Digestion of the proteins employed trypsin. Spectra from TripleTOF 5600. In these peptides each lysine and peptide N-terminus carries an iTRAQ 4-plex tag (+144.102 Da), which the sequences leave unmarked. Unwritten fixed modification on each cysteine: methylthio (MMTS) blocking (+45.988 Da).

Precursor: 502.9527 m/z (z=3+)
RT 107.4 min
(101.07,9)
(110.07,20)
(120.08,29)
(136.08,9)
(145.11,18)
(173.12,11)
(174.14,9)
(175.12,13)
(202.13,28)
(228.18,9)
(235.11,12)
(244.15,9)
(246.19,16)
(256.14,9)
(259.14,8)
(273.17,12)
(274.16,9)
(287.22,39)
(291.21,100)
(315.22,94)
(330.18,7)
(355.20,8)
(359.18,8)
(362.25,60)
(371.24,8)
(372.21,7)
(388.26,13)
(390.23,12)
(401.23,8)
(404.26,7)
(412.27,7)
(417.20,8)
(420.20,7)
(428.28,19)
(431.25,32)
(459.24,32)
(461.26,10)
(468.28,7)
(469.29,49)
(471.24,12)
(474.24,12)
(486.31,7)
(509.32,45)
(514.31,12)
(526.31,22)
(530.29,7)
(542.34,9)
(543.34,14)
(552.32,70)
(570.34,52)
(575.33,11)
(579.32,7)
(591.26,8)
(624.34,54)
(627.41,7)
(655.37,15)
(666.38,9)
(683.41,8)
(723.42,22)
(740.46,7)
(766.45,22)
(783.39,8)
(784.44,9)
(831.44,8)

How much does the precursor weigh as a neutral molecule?
The m/z less the proton mass (1.00728), all multiplied by 3, is 1505.836 Da.

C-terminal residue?
It is lysine (K).

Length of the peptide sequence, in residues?
Peptide length = 12 residues.

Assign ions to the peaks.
{"y1": 291.21, "y2": 362.25, "y3": 509.32, "y4": 624.34, "y5": 723.42, "b1": 202.13, "b2": 315.22, "b3": 412.27, "b4": 469.29, "b5": 570.34, "b5-H2O": 552.32, "b7-H2O": 766.45, "a1": 174.14, "a2": 287.22, "a5": 542.34, "immonium F": 120.08, "tag ion": 145.11}

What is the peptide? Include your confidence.
GLPGTITVDFAK
Confidence in the match: 0.99

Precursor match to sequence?
That is an error of -22.2 ppm, since the calculated m/z is 502.9638.

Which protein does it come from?
Dihydrolipoyl dehydrogenase (DN052_00010, A0A2W1KQE9), residues 72 to 83.

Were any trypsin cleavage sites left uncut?
It has none.

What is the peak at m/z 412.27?
The ion at m/z 412.27 is b3, corresponding to the first 3 residues (GLP), charge 1+.